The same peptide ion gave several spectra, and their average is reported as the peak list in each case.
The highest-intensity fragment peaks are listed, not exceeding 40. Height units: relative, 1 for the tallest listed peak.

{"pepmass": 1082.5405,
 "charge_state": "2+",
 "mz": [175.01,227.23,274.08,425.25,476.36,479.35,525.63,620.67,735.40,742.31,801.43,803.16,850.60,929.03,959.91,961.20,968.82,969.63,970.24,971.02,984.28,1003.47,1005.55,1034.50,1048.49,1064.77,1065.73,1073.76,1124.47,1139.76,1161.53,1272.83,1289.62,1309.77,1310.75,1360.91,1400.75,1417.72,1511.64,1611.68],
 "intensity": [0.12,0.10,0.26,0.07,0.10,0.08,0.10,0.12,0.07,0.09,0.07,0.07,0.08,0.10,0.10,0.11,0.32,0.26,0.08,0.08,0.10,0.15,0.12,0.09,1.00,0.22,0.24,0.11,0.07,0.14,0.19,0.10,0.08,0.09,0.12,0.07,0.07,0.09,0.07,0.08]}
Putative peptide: ILASQSM(ox)QQLPTDMQSTLR
How sure: 99%
Molecular formula: C89H154N26O32S2
Theoretical neutral mass: 2163.0664 Da
Intensity explained: 39%
Protein match: Intermembrane transport protein PqiB (pqiB, P43671)
Organism: Escherichia coli
Residues whose order the peaks leave open: A3-M7, P11-T12, M14-Q15, S16-L18
Matched peaks:
175.01	y1
476.36	y4
735.40	y6
850.60	y7
1048.49	y9
1161.53	y10
1289.62	y11
1417.72	y12
227.23	b2
1003.47	b9
1400.75	y12-NH3
1073.76	precursor-H2O^2+

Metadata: The origin of the sample is Escherichia coli. For these spectra the fragmentation method was HCD. Fragment masses are of low resolution, good to about 0.5 m/z.